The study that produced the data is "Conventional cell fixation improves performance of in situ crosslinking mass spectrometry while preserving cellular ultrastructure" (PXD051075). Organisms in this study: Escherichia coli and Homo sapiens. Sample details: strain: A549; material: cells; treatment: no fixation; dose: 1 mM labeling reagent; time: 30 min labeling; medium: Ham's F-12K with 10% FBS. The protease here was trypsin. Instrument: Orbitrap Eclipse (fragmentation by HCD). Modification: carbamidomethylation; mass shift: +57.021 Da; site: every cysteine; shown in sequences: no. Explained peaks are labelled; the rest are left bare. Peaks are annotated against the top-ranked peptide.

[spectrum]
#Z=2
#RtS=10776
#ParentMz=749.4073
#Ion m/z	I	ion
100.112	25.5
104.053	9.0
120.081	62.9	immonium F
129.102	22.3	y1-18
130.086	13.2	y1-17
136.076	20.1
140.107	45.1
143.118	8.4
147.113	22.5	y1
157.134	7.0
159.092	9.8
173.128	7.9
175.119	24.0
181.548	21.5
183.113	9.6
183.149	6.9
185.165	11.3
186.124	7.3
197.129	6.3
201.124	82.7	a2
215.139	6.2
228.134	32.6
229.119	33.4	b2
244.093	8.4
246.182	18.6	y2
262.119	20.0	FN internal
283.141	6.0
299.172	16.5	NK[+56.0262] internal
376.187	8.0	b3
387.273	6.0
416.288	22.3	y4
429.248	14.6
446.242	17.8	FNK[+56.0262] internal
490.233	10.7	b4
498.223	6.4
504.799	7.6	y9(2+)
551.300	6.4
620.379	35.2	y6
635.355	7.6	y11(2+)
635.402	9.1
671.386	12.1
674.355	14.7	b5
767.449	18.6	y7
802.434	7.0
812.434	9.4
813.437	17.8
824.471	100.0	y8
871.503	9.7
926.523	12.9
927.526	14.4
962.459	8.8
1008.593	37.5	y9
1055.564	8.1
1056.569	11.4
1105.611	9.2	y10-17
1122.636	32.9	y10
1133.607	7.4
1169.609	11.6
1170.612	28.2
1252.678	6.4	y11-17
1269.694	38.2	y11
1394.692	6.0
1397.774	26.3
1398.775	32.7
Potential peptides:
1) DIFNK[+56.0262]GFGFGLVK: 90%
PTMs: propionylation on K5; Precursor mass error: -1.8 ppm; Bonds covered: 9 of 12; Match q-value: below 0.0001; Source protein: Non-selective voltage-gated ion channel VDAC2 (VDAC2, P45880); Observed mass: 1496.800 Da; Order not fixed by the main ion series: D1-I2, G8-F9, G10-L11